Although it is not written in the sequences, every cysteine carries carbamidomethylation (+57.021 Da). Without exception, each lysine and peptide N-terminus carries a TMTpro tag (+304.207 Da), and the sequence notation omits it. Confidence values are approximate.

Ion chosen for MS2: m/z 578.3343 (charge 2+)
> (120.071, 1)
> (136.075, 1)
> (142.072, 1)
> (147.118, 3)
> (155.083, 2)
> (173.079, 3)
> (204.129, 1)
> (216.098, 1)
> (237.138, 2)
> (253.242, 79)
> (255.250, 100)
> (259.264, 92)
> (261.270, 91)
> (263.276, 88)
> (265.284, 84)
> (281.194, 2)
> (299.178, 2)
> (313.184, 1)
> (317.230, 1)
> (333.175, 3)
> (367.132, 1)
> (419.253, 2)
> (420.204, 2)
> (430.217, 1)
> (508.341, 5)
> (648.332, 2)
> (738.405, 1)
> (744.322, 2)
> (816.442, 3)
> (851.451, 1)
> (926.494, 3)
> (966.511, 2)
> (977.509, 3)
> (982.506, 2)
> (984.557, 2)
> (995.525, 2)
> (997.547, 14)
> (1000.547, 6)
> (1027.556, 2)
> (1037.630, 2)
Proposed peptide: GGGGDGK (0.85); else anything else (0.15)
Formula: C36[13C]14H84N10[15N]4O16; Theoretical neutral mass: 1154.6541 Da; Share of listed intensity explained: 2%; Bonds covered: 2 of 6; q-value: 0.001; Observed mass: 1154.654 Da
Identified fragments: y2 508.341; b2 419.253; b5 648.332

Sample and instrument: The sample originates from Cricetulus griseus. Sample details: run type: fraction series; strain: CHO-K1 GS; material: cells; extract: tryptic peptides, high pH reversed-phase fraction; fraction: fraction 2. Protease for the digest: trypsin. The peptides were measured on timsTOF Pro.